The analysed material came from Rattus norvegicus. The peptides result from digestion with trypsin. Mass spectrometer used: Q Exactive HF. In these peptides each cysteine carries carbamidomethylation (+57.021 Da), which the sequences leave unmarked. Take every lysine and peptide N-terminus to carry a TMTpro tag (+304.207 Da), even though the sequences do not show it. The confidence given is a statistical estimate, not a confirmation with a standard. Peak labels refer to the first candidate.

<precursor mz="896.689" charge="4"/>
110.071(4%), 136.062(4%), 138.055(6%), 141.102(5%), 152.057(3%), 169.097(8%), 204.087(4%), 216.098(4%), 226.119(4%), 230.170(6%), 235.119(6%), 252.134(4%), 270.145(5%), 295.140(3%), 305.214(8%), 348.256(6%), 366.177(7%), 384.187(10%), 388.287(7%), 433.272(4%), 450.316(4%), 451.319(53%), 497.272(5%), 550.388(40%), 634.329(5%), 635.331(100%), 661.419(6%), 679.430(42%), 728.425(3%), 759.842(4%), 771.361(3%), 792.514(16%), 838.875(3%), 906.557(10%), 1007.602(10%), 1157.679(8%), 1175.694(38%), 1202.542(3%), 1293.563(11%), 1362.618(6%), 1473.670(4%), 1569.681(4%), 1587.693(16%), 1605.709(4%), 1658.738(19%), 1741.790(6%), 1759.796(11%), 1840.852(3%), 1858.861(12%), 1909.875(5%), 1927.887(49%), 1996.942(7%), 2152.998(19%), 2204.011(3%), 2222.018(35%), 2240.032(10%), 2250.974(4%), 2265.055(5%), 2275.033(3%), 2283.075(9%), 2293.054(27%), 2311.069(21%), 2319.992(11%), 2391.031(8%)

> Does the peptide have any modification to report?
Yes. On the peptide: phosphorylation on S15.

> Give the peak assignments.
451.319 [y1 +K], 550.388 [y2 +V], 679.430 [y3 +E], 792.514 [y4 +L], 906.557 [y5 +N], 1007.602 [y6 +T], 1175.694 [y8 +PA], 433.272 [b1 +Q], 635.331 [b3 +SD], 1202.542 [b8], 1473.670 [b10 +RD], 1658.738 [b12 +GQ], 1759.796 [b13 +T], 1858.861 [b14 +V], 2250.974 [b17 +S(+79.97)PQ], 661.419 [y3-H2O], 1157.679 [y8-H2O], 1741.790 [b13-H2O], 1840.852 [b14-H2O], 1927.887 [b15-H3PO4], 2152.998 [b17-H3PO4], 2240.032 [b18-H3PO4], 2319.992 [b18-H2O], 2311.069 [b19-H3PO4], 2391.031 [b19-H2O], 141.102 [int AP-CO], 169.097 [int AP], 216.098 [int QS], 226.119 [int PQ], 235.119 [int PH], 252.134 [int PAT-H2O], 270.145 [int PAT], 384.187 [int PQSA], 497.272 [int PATNL], 110.071 [imm H], 305.214 [intact tag]

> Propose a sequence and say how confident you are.
* QSDPHSMDRDGQTVS(+79.97)PQSAPATNLEVK (95%)

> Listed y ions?
y1, y2, y3, y4, y5, y6 and y8.

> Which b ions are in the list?
b1, b3, b8, b10, b12, b13, b14 and b17.

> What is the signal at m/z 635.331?
Ion b3 is the peak at m/z 635.331: the first 3 residues (QSD), charge 1+.

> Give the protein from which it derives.
Electroneutral sodium bicarbonate exchanger 1 (Slc4a8, Q6RVG2), residues 245 to 271.